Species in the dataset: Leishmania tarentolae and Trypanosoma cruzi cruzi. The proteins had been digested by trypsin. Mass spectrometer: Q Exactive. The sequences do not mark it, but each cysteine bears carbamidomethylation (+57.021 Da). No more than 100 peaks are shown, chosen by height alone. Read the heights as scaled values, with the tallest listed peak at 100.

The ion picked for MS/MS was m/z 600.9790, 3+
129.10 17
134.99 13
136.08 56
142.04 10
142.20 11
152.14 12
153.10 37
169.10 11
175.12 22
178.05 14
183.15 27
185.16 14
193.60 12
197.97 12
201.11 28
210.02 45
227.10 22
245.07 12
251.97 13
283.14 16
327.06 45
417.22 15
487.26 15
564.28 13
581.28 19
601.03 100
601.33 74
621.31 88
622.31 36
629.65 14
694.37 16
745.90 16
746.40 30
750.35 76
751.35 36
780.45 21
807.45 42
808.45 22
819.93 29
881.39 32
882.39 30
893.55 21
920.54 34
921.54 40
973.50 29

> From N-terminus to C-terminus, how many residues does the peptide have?
A total of 14 residues.

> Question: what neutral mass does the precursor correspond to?
Taking the proton mass 1.00728 off the m/z and then multiplying by 3 gives 1799.915 Da.

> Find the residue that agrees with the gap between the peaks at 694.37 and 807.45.
Peak-to-peak difference 113.08; matches leucine or isoleucine (L/I), residue mass 113.08.

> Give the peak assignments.
175.12 y1 | 417.22 y3 | 621.31 y5 | 750.35 y6 | 881.39 y7 | 745.90 y12^2+ | 581.28 b4 | 694.37 b5 | 807.45 b6 | 920.54 b7 | 283.14 a2 | 487.26 internal-LLME | 136.08 immonium Y | 622.31 y5 iso1 | 746.40 y12^2+ iso1 | 751.35 y6 iso1 | 808.45 b6 iso1 | 882.39 y7 iso1

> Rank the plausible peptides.
YFNRLLLMEGFQNR (99%)

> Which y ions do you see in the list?
y1, y3, y5, y6, y7 and y12.